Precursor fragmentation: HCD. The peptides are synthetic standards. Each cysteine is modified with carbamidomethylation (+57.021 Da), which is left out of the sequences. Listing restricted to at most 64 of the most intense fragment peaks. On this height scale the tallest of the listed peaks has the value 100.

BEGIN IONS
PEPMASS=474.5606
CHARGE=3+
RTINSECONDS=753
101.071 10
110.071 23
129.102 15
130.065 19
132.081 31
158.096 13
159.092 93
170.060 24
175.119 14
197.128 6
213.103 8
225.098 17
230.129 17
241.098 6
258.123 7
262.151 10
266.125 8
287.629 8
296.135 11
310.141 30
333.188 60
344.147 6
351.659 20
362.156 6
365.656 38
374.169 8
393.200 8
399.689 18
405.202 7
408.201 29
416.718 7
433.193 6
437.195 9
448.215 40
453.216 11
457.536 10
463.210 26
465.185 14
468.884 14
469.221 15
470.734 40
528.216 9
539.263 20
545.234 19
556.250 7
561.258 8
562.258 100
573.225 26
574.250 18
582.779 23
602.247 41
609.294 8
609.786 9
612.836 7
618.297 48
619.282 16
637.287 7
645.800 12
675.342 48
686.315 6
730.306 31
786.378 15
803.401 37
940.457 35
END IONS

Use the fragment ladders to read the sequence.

Precursor m/z = 474.5606, charge = 3+, neutral mass = 1420.660 Da.

y ladder from the C-terminus, baseline water + proton = 19.018:
y1 175.119: +156.101 = R
y2 262.151: +87.032 = S
y3 333.188: +71.037 = A
y4 448.215: +115.027 = D
y5 562.258: +114.043 = N
y6 675.342: +113.084 = L/I
y7 803.401: +128.059 = Q
y8 940.457: +137.056 = H
What remains between the final y ion and the whole peptide (MH+)? 481.21 = a gap, left open

These steps get as far as [481.21 Da]HQLNDASR, leaving the gaps open. Leu and Ile weigh the same, so both are written L.

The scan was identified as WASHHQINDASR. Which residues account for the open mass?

- WASH: calculated 481.207, observed 481.21
Peptide mass: 1420.660 Da (calculated).

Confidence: confident
Fragment matches: {"Imm-Q": 101.071, "Imm-H": 110.071, "Imm-W": 159.092, "y1": 175.119, "int SH": 225.098, "a2": 230.129, "b2": 258.123, "y2": 262.151, "int HQ": 266.125, "int ASH": 296.135, "b5^2": 310.141, "y3": 333.188, "int SHH-H2O": 344.147, "int SHH": 362.156, "b6-NH3^2": 365.656, "b6^2": 374.169, "y7-H2O^2": 393.200, "int ASHH": 433.193, "y4": 448.215, "parent-NH3^3": 468.884, "parent-NH3^3 M+1": 469.221, "y8^2": 470.734, "y9^2": 539.263, "y5-NH3": 545.234, "y5": 562.258, "y10^2": 582.779, "y11-H2O^2": 609.294, "y11-NH3^2": 609.786, "y11^2": 618.297, "y6": 675.342, "b6-NH3": 730.306, "y7-NH3": 786.378, "y7": 803.401, "y8": 940.457}